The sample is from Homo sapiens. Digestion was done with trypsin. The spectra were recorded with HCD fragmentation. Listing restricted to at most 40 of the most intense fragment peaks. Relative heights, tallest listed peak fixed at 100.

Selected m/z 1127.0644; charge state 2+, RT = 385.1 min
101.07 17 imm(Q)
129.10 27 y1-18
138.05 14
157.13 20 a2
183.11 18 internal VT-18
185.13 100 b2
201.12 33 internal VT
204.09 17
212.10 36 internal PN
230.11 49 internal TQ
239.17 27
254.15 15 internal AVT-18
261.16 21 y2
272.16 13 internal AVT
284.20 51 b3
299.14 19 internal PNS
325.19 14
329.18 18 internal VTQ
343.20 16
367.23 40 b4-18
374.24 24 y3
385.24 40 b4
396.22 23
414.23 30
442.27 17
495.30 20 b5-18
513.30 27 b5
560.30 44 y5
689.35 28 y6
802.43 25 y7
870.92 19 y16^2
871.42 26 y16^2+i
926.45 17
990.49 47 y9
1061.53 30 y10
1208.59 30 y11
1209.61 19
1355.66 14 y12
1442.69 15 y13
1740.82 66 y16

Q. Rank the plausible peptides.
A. LAVTQPNSSFFAGMLEGELNK (99%)

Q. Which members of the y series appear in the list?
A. y2, y3, y5, y6, y7, y9, y10, y11, y12, y13 and y16.

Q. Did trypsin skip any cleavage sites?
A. No site was missed.

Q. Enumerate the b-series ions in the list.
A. b2, b3, b4 and b5.

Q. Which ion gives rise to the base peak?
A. At m/z 185.13: b2, corresponding to the first 2 residues (LA), charge 1+.